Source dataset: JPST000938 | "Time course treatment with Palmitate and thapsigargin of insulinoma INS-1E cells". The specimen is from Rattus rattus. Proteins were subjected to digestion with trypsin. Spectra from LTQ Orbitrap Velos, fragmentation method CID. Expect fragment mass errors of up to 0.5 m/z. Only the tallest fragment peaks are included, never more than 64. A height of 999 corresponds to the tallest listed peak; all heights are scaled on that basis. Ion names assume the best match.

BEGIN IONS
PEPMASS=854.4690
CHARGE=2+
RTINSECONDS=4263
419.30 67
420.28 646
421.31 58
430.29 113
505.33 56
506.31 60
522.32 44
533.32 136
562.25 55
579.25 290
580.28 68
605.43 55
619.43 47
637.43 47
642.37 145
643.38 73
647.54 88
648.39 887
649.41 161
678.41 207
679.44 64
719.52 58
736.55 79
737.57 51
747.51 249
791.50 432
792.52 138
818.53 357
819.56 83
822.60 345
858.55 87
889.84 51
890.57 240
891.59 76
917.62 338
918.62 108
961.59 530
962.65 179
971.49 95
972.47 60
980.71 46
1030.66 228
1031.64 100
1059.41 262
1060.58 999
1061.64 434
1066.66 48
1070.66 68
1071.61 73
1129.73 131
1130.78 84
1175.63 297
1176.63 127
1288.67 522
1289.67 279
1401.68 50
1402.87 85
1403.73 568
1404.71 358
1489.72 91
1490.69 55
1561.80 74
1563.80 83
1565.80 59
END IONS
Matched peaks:
- b1, 420.28
- b1 iso1, 421.31
- y4, 522.32
- b2, 533.32
- y5-NH3, 562.25
- y5, 579.25
- y5 iso1, 580.28
- b3, 648.39
- b3 iso1, 649.41
- y6, 678.41
- y6 iso1, 679.44
- a4, 719.52
- b4, 747.51
- y7, 791.50
- y7 iso1, 792.52
- b5, 818.53
- b5 iso1, 819.56
- y8, 890.57
- y8 iso1, 891.59
- b6, 917.62
- b6 iso1, 918.62
- y9, 961.59
- y9 iso1, 962.65
- b7, 1030.66
- b7 iso1, 1031.64
- y10, 1060.58
- y10 iso1, 1061.64
- b8, 1129.73
- b8 iso1, 1130.78
- y11, 1175.63
- y11 iso1, 1176.63
- y12, 1288.67
- y12 iso1, 1289.67
Hits: {"(+304.21)-DLDVAVLVGSM(+31.99)PR": "60%"}